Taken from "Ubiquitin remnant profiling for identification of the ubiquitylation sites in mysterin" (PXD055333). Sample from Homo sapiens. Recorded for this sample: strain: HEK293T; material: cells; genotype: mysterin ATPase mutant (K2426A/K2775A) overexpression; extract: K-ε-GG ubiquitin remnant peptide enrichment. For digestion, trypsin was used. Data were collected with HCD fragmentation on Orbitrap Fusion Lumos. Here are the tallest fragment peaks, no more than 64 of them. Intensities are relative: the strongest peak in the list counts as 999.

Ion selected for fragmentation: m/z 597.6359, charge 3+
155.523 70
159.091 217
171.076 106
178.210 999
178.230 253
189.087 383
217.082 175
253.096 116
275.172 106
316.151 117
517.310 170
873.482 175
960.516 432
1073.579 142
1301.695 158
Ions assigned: 275.17 -> y_3, 517.31 -> y_4, 873.48 -> y_7, 960.52 -> y_8, 1301.70 -> y_11, 217.08 -> b_2, 189.09 -> a_2, 316.15 -> internal SDL, 159.09 -> Imm-W
Match: SEWSDLLSDLQK[GG]AGK, high
Molecular formula: C77H123N21O28; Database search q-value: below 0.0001; Organism: Homo sapiens; Observed mass: 1789.886 Da